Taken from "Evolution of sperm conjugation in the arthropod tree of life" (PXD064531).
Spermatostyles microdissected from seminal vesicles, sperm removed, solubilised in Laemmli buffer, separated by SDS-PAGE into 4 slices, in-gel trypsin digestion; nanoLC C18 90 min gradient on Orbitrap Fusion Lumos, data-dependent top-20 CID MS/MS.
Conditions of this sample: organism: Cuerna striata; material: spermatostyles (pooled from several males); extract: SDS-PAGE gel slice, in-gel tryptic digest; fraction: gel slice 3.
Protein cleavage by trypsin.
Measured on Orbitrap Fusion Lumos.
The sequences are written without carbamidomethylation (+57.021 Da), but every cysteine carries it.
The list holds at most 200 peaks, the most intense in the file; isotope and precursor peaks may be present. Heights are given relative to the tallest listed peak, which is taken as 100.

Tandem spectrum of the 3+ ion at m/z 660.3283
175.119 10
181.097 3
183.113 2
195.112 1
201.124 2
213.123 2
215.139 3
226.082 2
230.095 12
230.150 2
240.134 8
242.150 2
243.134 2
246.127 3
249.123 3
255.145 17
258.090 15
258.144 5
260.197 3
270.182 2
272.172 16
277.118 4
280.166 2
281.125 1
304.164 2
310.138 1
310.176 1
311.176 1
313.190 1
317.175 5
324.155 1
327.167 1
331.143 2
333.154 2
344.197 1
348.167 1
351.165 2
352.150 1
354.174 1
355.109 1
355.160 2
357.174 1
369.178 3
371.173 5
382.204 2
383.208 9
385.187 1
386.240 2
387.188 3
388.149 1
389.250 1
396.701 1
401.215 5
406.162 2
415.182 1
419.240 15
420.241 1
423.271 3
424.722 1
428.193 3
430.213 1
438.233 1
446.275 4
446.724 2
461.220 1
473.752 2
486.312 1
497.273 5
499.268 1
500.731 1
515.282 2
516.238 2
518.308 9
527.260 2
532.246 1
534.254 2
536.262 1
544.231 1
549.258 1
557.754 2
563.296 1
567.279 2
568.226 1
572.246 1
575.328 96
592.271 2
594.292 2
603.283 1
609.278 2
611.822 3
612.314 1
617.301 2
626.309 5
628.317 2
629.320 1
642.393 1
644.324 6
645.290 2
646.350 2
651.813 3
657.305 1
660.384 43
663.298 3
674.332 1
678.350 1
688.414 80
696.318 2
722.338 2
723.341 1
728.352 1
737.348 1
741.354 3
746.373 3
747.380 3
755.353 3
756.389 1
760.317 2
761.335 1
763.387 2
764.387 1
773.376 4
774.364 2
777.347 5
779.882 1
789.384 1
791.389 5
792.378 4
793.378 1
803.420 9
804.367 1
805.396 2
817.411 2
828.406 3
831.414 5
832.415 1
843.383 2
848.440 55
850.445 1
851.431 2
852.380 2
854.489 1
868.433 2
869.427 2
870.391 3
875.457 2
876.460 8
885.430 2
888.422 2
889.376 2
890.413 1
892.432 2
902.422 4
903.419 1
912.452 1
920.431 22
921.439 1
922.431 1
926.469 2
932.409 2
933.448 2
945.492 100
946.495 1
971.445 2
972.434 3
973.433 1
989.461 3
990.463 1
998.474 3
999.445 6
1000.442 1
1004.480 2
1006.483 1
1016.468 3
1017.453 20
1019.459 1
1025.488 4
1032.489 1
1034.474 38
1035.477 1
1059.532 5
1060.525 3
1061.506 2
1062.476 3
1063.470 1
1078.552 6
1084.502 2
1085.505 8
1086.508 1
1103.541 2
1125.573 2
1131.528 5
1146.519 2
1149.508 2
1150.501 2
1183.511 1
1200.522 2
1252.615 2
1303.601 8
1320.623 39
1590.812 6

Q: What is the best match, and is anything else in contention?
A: KEKEEFENPCLGVFPR, confident, 99%

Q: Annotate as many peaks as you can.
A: y1 = 175.12, y2 = 272.17, y3 = 419.24, y4 = 518.31, y5 = 575.33, y6 = 688.41, y7 = 848.44, y7(2+) = 424.72, y8 = 945.49, y9 = 1059.53, b2 = 258.14, b3 = 386.24, b4 = 515.28, b5 = 644.32, b6 = 791.39, b7 = 920.43, b8 = 1034.47, b9 = 1131.53, y2-NH3 = 255.15, y7-NH3 = 831.41, b2-H2O = 240.13, b4-H2O = 497.27, b5-H2O = 626.31, b6-H2O = 773.38, b6-NH3 = 774.36, b6-H2O(2+) = 387.19, b7-H2O = 902.42, b8-H2O = 1016.47, b8-NH3 = 1017.45, b9-NH3(2+) = 557.75, b12-H2O(2+) = 722.34, a2 = 230.15, a8 = 1006.48, a9 = 1103.54, internal-PC-CO = 230.10, internal-EF-CO = 249.12, internal-PC = 258.09, internal-LGV = 270.18, internal-EF = 277.12, internal-GVF = 304.16, internal-CLG = 331.14, internal-VFP = 344.20, internal-PCL = 371.17, internal-EEF-H2O = 388.15, internal-GVFP = 401.22, internal-EEF = 406.16, internal-PCLG = 428.19, internal-CLGV = 430.21, internal-PCLGV = 527.26, internal-KEEF = 534.25, internal-PCLGVF = 674.33, y3+i = 420.24, y7-NH3+i = 832.42, b7-H2O+i = 903.42, b7+i = 921.44, y8+i = 946.50, b8+i = 1035.48

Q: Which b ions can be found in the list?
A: b2, b3, b4, b5, b6, b7, b8 and b9.